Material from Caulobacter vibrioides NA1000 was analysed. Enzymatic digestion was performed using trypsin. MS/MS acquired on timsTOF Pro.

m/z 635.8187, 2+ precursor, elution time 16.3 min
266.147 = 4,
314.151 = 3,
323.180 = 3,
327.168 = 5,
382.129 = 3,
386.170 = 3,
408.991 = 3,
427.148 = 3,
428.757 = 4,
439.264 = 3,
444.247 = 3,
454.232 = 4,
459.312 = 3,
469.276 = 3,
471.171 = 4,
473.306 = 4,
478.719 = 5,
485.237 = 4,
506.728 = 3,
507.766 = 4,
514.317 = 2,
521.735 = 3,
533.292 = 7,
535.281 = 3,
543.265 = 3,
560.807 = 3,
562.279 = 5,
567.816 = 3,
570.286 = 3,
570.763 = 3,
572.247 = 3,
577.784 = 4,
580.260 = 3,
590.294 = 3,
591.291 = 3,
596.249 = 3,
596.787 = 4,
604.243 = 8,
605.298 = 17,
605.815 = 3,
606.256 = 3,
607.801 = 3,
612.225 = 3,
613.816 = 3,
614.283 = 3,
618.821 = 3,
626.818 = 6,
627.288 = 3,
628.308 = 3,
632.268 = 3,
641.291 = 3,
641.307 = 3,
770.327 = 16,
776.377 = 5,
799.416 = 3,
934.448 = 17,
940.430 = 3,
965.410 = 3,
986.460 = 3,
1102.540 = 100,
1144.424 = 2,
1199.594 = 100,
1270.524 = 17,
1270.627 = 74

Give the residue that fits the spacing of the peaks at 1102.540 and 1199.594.
Gap: 97.054 | Match: proline (P) | Residue mass: 97.053

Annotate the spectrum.
533.292: y5; 776.377: y7; 934.448: y9; 1102.540: y11; 1199.594: y12; 266.147: b3; 444.247: y4-H2O; 543.265: y11-NH3++; 591.291: y12-H2O++; 605.298: b7-H2O; 626.818: p-H2O++; 1270.627: p; 327.168: PASA internal; 386.170: AQDA internal

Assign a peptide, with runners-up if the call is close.
APPASAQDAEVSK [98%]

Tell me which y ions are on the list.
y5, y7, y9, y11 and y12.

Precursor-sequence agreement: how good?
Error in ppm: +2.2 (calculated m/z 635.8173).